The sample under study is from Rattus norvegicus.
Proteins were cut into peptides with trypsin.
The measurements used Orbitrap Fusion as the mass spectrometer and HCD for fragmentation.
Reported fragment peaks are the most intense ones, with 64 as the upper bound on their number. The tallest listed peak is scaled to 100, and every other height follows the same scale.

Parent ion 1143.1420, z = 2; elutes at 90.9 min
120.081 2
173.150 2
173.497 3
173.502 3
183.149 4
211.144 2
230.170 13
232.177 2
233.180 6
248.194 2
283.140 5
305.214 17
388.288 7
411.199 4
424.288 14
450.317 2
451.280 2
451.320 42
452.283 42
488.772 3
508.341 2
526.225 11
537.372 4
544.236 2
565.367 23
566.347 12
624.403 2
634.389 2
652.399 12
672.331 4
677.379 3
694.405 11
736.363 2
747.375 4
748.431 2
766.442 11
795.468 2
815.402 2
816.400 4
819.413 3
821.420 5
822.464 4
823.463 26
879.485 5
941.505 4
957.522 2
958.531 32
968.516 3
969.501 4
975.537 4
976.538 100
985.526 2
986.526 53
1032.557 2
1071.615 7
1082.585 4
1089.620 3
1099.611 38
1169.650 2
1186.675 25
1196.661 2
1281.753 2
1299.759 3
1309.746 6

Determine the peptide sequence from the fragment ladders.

Converting the precursor at m/z 1143.1420 (2+) to neutral mass gives 2284.269 Da.

y series, read from the C-terminus, beginning at water plus a proton (19.018):
y1 451.320: +432.302 = K(+304.21)
y2 566.347: +115.027 = D
y3 694.405: +128.058 = Q
y4 822.464: +128.059 = Q
y5 879.485: +57.021 = G
y6 976.538: +97.053 = P
y7 1089.620: +113.082 = L/I
y8 1186.675: +97.055 = P
y9 1299.759: +113.084 = L/I
Gap between the last y ion and the whole peptide (MH+): 985.52 = an unresolved gap

b-ion ladder, read starting at the N-terminus, from a single proton (1.007):
b1 452.283: +451.276 = F with the terminal +304.21
b2 565.367: +113.084 = L/I
b3 652.399: +87.032 = S
b4 766.442: +114.043 = N
b5 823.463: +57.021 = G
b6 986.526: +163.063 = Y
b7 1099.611: +113.085 = L/I
b8 1196.661: +97.050 = P
b9 1309.746: +113.085 = L/I

Match = (+304.21)-FLSNGYIPIPGQQDK(+304.21), mass (calc.) = 2284.271 Da. The mass differences alone cannot distinguish L from I.

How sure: very high, 99%
Matched peaks: y1 451.320, y2 566.347, y3 694.405, y4 822.464, y5 879.485, y6 976.538, y7 1089.620, y8 1186.675, y9 1299.759, b1 452.283, b2 565.367, b3 652.399, b4 766.442, b5 823.463, b6 986.526, b7 1099.611, b8 1196.661, b9 1309.746, y3-NH3 677.379, y6-H2O 958.531, y7-H2O 1071.615, y8-NH3 1169.650, y9-H2O 1281.753, b3-H2O 634.389, b4-H2O 748.431, b6-H2O 968.516, b6-NH3 969.501, b7-NH3 1082.585, a1 424.288, a2 537.372, a3 624.403, a5 795.468, internal IP-CO 183.149, internal IP 211.144, internal PGQ 283.140, internal PGQQ 411.199, internal PGQQD 526.225, F immonium 120.081, tag ion 305.214